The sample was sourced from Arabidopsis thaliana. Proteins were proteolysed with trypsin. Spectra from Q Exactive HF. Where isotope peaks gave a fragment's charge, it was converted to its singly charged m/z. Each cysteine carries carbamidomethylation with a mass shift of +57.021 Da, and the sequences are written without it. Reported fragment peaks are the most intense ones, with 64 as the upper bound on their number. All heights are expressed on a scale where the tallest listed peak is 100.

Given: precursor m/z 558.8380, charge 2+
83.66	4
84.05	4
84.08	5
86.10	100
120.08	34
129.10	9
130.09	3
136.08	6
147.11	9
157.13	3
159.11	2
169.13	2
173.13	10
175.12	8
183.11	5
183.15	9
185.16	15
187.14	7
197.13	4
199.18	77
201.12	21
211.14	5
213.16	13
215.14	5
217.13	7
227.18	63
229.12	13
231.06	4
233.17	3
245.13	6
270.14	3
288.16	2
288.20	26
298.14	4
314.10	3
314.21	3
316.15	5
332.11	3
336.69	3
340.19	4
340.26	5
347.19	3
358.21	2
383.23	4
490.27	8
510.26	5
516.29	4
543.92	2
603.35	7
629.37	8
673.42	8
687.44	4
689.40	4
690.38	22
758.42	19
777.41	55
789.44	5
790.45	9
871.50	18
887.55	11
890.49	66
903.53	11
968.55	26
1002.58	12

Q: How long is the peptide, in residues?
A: It has 10 residues.

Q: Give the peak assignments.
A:
175.12	y1 +R
288.20	y2 +L
490.27	y4 +SD
603.35	y5 +I
690.38	y6 +S
777.41	y7 +S
890.49	y8 +L
227.18	b2 +LL
340.26	b3 +L
336.69	y6-H2O(2+)
199.18	a2
173.13	int. LS-CO
183.11	int. LS-H2O
201.12	int. LS
229.12	int. DL
270.14	int. LSS-H2O
288.16	int. LSS
298.14	int. ISD-H2O
314.21	int. LLS
316.15	int. ISD
86.10	Imm-L/I

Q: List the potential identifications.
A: {"LLLSSISDLR": "strong, 90%"}

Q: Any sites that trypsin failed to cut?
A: None were missed.

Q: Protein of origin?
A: Protein kinase superfamily protein (At4g24100, A0A1P8B4A5), residues 684 to 693 (not unique: other genes encoding it, 1).

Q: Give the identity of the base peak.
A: m/z 86.10: Imm-L/I, the immonium ion of leucine or isoleucine.